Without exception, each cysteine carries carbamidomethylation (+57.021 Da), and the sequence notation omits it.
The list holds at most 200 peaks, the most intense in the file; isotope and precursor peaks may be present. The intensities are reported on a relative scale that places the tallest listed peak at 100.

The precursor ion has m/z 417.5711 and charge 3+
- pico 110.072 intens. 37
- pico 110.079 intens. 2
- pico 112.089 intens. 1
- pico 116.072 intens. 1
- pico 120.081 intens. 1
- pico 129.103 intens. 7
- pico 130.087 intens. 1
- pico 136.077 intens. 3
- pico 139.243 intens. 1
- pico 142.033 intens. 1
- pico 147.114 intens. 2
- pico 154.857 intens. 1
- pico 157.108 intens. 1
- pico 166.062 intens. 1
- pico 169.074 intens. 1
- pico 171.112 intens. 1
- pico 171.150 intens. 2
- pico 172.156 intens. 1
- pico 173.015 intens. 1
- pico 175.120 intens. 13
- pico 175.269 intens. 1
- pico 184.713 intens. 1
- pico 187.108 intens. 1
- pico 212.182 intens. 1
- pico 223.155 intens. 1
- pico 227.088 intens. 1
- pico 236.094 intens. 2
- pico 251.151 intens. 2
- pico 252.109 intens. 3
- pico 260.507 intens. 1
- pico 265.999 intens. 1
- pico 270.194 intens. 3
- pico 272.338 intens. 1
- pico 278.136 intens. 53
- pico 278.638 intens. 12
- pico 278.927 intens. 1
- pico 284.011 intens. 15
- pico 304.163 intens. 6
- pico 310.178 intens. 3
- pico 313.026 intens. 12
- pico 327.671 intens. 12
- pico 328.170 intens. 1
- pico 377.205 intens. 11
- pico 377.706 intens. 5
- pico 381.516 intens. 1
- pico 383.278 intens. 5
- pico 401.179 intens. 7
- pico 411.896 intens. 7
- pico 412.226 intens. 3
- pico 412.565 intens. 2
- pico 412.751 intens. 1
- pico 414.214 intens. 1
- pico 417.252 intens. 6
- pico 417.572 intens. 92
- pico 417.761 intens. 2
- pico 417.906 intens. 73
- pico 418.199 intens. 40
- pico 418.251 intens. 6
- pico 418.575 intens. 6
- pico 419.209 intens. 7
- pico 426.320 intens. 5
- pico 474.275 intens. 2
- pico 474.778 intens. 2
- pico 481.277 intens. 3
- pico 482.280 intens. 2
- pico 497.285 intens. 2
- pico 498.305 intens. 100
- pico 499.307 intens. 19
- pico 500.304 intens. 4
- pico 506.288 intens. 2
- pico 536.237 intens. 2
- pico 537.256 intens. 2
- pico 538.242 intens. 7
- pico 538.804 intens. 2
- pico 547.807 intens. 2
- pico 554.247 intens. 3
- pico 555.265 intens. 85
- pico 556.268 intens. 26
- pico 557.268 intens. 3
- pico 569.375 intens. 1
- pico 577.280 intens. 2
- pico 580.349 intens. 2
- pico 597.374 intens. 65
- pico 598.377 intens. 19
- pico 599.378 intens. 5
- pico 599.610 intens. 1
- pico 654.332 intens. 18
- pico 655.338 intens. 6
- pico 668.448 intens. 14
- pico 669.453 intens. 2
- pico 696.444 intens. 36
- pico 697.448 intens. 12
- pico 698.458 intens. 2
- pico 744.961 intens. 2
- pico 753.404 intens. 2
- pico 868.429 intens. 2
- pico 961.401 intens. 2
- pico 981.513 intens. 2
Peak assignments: 175.12 = y1 +R | 304.16 = y2 +E | 555.27 = y4 +HN | 278.14 = y4++ | 654.33 = y5 +V | 327.67 = y5++ | 753.40 = y6 +V | 377.21 = y6++ | 868.43 = y7 +D | 981.51 = y8 +L | 547.81 = y9++ +L | 270.19 = b2 +RL | 383.28 = b3 +L | 498.31 = b4 +D | 597.37 = b5 +V | 696.44 = b6 +V | 474.28 = b8++ +HN | 157.11 = y1-H2O | 401.18 = y3-NH3 | 537.26 = y4-H2O | 538.24 = y4-NH3 | 481.28 = b4-NH3 | 580.35 = b5-NH3 | 569.38 = a5 | 668.45 = a6 | 411.90 = precursor-NH3+++ | 417.57 = precursor+++ | 252.11 = internal HN | 110.07 = imm. H | 112.09 = imm. R-NH3 | 278.64 = y4++ M+1 | 328.17 = y5++ M+1 | 377.71 = y6++ M+1 | 417.91 = precursor+++ M+1 | 474.78 = b8++ M+1 | 482.28 = b4-NH3 M+1 | 499.31 = b4 M+1 | 556.27 = y4 M+1 | 557.27 = y4 M+2 | 598.38 = b5 M+1 | 599.38 = b5 M+2 | 655.34 = y5 M+1 | 669.45 = a6 M+1 | 697.45 = b6 M+1
Top hit: RLLDVVHNER
Match probability: 0.99
Explained intensity: 81%
Bonds covered: 8 of 9
Source protein: Cyclin-dependent kinase 3 (CDK3, Q00526)
Residues whose order the peaks leave open: H7-N8

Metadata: The sample originates from Homo sapiens. The peptide ions were fragmented by HCD.